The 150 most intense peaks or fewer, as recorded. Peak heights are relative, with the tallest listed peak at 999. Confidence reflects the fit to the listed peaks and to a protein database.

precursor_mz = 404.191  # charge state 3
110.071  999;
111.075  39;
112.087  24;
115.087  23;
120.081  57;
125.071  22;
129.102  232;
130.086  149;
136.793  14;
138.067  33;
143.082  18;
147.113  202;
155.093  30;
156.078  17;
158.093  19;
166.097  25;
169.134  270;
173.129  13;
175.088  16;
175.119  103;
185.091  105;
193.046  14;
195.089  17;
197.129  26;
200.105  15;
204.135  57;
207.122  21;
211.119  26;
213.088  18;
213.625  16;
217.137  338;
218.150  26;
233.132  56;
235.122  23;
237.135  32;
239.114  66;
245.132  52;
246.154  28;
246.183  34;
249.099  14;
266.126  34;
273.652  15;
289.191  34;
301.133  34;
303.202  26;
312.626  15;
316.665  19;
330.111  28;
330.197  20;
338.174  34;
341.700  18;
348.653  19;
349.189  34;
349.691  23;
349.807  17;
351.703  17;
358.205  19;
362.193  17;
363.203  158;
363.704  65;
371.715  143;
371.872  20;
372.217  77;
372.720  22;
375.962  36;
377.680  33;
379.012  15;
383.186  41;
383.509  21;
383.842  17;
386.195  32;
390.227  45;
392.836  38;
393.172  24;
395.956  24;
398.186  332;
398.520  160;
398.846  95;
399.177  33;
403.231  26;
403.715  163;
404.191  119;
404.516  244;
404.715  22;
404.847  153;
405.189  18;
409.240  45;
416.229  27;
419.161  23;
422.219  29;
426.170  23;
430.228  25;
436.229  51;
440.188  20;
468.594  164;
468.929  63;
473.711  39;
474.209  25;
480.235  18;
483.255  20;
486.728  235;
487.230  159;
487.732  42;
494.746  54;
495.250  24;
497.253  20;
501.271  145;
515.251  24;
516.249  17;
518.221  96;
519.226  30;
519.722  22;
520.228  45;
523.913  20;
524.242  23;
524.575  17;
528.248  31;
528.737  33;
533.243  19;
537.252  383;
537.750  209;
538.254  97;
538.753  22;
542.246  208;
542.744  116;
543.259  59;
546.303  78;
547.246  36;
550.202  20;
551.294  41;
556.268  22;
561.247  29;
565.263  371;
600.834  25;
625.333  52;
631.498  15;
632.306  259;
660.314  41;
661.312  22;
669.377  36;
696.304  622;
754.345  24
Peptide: HTGGSPRPPC(+45.99)R
Assignment confidence: high
Modifications: methylthio (MMTS) blocking on C10
Calculated mass: 1209.5495 Da
Bond coverage: 4 of 10
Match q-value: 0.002
Observed mass: 1209.551 Da
Order not fixed by the main ion series: H1-T2, G3-S5, P6-R7, P8-C10
Explained peaks: 110.071 = imm H | 398.186 = parent-H2O^3+ | 486.728 = y9^2+ | 398.520 = parent-H2O^3+ M+1 | 487.230 = y9^2+ M+1 | 404.191 = parent^3+ | 175.119 = y1 | 518.221 = y4 | 239.114 = b2 | 487.732 = y9^2+ M+2 | 111.075 = imm H M+1 | 377.680 = y6-NH3^2+ | 528.737 = y10-NH3^2+ | 386.195 = y6^2+ | 528.248 = y10-H2O^2+ | 519.226 = y4 M+1 | 211.119 = a2 | 754.345 = y6-NH3 | 112.087 = imm R-NH3 | 440.188 = b5 | 158.093 = y1-NH3

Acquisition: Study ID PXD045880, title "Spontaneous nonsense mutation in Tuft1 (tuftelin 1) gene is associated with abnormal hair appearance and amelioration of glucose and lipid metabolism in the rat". The specimen is from Rattus norvegicus. The sample: strain: BXH6 recombinant inbred; material: liver; genotype: wild type. Cleaved with trypsin. Note that the data were acquired on Orbitrap Exploris 480 with HCD fragmentation.